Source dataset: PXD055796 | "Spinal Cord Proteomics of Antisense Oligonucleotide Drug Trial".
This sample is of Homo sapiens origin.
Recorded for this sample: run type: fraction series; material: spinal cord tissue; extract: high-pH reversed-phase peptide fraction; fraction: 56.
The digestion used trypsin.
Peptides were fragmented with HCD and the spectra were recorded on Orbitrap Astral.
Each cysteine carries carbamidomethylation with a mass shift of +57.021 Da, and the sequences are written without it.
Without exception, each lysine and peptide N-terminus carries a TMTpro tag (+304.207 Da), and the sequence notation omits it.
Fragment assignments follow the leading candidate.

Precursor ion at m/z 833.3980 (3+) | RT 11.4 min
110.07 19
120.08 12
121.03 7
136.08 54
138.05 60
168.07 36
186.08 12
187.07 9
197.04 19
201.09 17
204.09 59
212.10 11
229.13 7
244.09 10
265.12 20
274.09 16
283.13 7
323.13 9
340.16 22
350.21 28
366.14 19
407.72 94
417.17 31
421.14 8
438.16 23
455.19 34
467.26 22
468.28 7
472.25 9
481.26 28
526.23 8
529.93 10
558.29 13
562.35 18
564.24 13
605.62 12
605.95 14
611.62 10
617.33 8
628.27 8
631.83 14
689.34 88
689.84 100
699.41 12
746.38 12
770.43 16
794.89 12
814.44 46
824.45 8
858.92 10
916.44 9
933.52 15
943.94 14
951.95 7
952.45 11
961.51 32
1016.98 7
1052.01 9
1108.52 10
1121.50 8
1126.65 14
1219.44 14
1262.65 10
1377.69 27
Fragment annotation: 283.13 (y2 +YT); 1121.50 (y10); 562.35 (b3 +GSI); 699.41 (b4 +H); 350.21 (b4++); 814.44 (b5 +D); 407.72 (b5++); 961.51 (b6 +F); 481.26 (b6++); 558.29 (b8++ +PG); 1262.65 (b9 +F); 631.83 (b9++); 1377.69 (b10 +D); 689.34 (b10++); 794.89 (b12++ +PN); 858.92 (b13++ +Q); 916.44 (b14++ +D); 951.95 (b15++ +A); 1052.01 (b17++ +EA); 1108.52 (b18++ +L); 265.12 (y2-H2O); 472.25 (b6-H2O++); 933.52 (a6); 187.07 (int(DA)); 201.09 (int(AE)); 212.10 (int(PN)); 244.09 (int(QD)); 340.16 (int(PNQ)); 417.17 (int(DFPG)); 455.19 (int(DPNQ)); 526.23 (int(PNQDA)); 628.27 (int(PGFDPN)); 110.07 (Imm-H); 120.08 (Imm-F); 136.08 (Imm-Y); 689.84 (b10++ isotope); 952.45 (b15++ isotope)
Peptide call: GSIHDFPGFDPNQDAEALYT
Assignment confidence: 99%
Formula: C106[13C]7H161N25[15N]2O37 | Explained intensity: 66% | Bond coverage: 13 of 19 | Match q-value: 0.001 | Protein match: Annexin A6 (ANXA6, P08133) | Neutral mass: 2497.172 Da | Cleavage: one end was not made by the enzyme | Order taken from the database: G1-I3, P7-G8, P11-N12, E16-A17, Y19-T20